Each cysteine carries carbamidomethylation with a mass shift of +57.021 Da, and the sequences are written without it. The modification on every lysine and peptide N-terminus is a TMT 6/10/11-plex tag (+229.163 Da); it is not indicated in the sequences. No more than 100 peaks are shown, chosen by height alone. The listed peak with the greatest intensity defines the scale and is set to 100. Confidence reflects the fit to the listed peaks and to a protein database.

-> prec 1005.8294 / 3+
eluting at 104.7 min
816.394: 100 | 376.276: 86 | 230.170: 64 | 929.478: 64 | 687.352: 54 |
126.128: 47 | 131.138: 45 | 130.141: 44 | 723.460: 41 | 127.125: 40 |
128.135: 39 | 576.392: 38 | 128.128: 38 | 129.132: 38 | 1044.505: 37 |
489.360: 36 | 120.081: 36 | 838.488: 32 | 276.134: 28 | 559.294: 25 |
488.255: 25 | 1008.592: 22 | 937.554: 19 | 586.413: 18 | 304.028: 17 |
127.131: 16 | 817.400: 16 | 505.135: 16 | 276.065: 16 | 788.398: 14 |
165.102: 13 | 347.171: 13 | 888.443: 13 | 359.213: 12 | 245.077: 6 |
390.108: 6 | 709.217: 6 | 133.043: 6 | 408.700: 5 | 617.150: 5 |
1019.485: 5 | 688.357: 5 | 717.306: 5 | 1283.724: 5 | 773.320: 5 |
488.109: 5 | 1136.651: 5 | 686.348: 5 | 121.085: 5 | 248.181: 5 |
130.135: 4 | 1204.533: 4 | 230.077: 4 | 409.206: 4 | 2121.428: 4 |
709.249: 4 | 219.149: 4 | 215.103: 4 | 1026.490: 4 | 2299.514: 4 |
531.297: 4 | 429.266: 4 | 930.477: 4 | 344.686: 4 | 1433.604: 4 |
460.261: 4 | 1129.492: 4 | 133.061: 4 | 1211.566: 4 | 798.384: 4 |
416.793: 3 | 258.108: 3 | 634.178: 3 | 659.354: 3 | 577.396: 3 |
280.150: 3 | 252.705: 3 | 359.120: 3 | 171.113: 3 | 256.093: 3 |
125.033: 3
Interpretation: EEAQEIDCNDEAVFQAVDFSLK
Certainty: near certain, 99%
Alternative assignments: none
PTMs: only the fixed ones | Molecular formula: C125[13C]8H205N29[15N]2O46S | Calculated mass: 3014.4585 Da | Mass error: +2.6 ppm | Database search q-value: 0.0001
Matched peaks:
immonium F 120.081
immonium F 13C 121.085
tag reporter 126.128
tag reporter 127.125
tag reporter 127.131
tag reporter 128.128
tag reporter 128.135
tag reporter 129.132
tag reporter 130.135
tag reporter 130.141
tag reporter 131.138
immonium C(cam) 133.043
internal AV 171.113
internal VD 215.103
internal ND 230.077
whole tag 230.170
internal DE 245.077
internal QE 258.108
internal DC 276.065
internal FQ 276.134
internal FQA 347.171
internal NDE 359.120
b1 359.213
y1 376.276
internal DCN 390.108
a2 460.261
b2 488.255
y2 489.360
internal DCND 505.135
a3 531.297
b3 559.294
y3 576.392
y3 13C 577.396
a4 659.354
b4 687.352
b4 13C 688.357
y4 723.460
a5 788.398
b5-H2O 798.384
b5 816.394
b5 13C 817.400
y5 838.488
b6 929.478
b6 13C 930.477
y6 937.554
y7 1008.592
b7-H2O 1026.490
b7 1044.505
y8 1136.651
b8 1204.533
y9 1283.724
b10 1433.604

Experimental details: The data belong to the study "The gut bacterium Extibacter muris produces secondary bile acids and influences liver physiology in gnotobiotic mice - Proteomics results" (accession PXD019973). The analysed material came from Mus musculus. Recorded for this sample: material: liver. The protease here was trypsin. Measured on Q Exactive HF.